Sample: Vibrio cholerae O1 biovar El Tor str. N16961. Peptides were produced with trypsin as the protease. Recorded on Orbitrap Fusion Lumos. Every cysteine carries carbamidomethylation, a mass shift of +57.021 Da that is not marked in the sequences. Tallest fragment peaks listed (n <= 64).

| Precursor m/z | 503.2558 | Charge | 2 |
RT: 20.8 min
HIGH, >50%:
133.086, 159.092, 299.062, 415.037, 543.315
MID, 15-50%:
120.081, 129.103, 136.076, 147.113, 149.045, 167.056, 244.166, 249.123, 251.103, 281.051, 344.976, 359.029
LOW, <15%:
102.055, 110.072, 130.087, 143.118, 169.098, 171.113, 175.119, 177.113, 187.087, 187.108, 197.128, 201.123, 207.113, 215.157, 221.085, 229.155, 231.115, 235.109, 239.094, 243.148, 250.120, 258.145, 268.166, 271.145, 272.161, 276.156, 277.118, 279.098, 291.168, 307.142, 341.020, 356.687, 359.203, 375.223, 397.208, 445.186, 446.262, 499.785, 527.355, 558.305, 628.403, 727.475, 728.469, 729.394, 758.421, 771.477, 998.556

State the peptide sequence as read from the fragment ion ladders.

The precursor at m/z 503.2558 with charge 2+ has a neutral mass of 1004.497 Da.

The y series is read from the C-terminus and starts from water plus a proton (19.018):
y1 147.113: +128.095 = K
y2 276.156: +129.043 = E
y3 375.223: +99.067 = V
y4 446.262: +71.039 = A
y5 543.315: +97.053 = P
y6 729.394: +186.079 = W
How far from the last y ion to MH+? 276.11 = maybe E + F; order not shown

These singly charged ions give only part of the sequence: [276.11 Da]WPAVEK.

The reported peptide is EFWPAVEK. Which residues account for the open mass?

The gap of 276.11 is EF, calculated 276.111.
The peptide's calculated mass is 1004.497 Da.

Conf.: 99%
Peak labels: 147.113 -> y1, 276.156 -> y2, 375.223 -> y3, 446.262 -> y4, 543.315 -> y5, 272.161 -> y5²⁺, 729.394 -> y6, 277.118 -> b2, 129.103 -> y1-H2O, 130.087 -> y1-NH3, 258.145 -> y2-H2O, 356.687 -> y6-NH3²⁺, 445.186 -> b3-H2O, 102.055 -> a1, 249.123 -> a2, 268.166 -> internal PAV, 397.208 -> internal PAVE, 120.081 -> imm F, 159.092 -> imm W